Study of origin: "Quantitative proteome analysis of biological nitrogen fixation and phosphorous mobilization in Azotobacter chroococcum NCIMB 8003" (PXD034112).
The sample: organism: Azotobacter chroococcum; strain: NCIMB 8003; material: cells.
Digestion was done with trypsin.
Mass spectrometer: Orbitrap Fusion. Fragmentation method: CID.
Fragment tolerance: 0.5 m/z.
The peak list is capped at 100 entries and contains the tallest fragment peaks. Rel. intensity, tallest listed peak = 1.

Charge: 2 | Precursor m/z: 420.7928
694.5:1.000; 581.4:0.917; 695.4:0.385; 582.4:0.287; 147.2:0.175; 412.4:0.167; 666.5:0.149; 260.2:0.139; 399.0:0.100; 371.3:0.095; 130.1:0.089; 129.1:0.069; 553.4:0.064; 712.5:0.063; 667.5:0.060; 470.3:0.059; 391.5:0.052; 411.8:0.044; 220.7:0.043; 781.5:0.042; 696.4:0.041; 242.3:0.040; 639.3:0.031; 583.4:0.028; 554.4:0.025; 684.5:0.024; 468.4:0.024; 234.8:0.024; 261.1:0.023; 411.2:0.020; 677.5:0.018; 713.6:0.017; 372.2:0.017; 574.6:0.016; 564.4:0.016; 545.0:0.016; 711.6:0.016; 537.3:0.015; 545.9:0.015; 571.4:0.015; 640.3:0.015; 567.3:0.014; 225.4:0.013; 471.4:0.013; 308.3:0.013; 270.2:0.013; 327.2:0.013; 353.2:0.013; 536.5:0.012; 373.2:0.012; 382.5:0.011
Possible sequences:
- RLTPLIK - 0.99
Chemical formula: C39H73N11O9 | Precursor mass error: +14.0 ppm | Matched intensity: 75% | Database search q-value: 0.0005
Fragment ions: 147.2: y1, 260.2: y2, 470.3: y4, 684.5: y6, 371.3: b3, 468.4: b4, 581.4: b5, 694.5: b6, 130.1: y1-NH3, 666.5: a6 or y6-H2O, 411.8: p-H2O^2+, 372.2: b3 M+1, 471.4: y4 M+1, 582.4: b5 M+1, 695.4: b6 M+1